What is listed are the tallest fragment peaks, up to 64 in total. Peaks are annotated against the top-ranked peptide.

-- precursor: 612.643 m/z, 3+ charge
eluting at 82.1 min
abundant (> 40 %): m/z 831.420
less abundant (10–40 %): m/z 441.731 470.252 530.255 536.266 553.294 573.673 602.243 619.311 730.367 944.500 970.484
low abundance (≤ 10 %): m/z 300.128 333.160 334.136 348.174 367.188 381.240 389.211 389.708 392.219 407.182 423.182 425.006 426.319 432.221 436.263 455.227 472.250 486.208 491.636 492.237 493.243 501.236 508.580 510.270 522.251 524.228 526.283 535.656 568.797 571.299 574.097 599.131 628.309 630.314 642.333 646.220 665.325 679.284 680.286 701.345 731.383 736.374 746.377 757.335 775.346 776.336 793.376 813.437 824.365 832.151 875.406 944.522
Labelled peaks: 367.188 (y3); 423.182 (b4); 530.255 (y4); 536.266 (b5); 642.333 (y11-NH3(2+)); 730.367 (y6); 775.346 (b7-H2O); 776.336 (b7-NH3); 793.376 (b7); 831.420 (y7); 875.406 (b8-NH3); 944.500 (y8)
Proposed sequence: SSTFLQEVITTVYGYK
Probability correct: 0.90
Mods: none; Chemical formula: C85H130N18O27; Monoisotopic mass: 1834.9353 Da; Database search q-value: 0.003; Observed mass: 1834.907 Da; Residues the ladder does not order: S1-F4, Q6-E7, T11-V12, G14-K16

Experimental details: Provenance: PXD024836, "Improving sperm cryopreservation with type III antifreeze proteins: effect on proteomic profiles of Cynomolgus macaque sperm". The sample: organism: Macaca fascicularis; material: sperm. Proteins were proteolysed with trypsin. Mass spectrometer: timsTOF Pro.